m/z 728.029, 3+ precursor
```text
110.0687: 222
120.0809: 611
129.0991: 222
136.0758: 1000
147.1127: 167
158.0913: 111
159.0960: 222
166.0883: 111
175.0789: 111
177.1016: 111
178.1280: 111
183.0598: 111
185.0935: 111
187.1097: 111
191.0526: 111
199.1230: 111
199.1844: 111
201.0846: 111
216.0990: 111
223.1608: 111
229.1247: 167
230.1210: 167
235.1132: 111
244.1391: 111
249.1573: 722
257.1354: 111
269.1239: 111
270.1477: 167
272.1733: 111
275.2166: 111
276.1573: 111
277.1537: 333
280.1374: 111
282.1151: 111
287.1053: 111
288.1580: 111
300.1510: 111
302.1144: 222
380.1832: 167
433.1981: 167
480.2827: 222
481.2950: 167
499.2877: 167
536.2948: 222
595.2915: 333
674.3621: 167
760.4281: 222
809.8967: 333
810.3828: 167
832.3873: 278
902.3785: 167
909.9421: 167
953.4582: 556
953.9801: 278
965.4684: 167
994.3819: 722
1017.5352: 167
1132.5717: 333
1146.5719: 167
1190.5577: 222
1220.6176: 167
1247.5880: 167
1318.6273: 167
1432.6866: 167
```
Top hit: IYSSLWNADDWATRGGLEK, very high
Calculated mass: 2181.0491 Da; Cleavages seen: 11 of 18; Measured neutral mass: 2181.065 Da
What each peak is:
136.08 Y immonium
147.11 y1
249.16 a2
276.16 y2
277.15 b2
760.43 y7
809.90 y14^2+
909.94 y16^2+
953.46 y17^2+
1017.54 y9
1132.57 y10
1247.59 y11
1318.63 y12
1432.69 y13

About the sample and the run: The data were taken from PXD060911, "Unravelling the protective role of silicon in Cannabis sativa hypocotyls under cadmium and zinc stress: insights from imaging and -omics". Sample from Cannabis sativa. The sample: material: hypocotyl; treatment: cadmium + silicon. The peptides result from digestion with trypsin. Spectra were acquired by CID fragmentation; the instrument was TripleTOF 6600.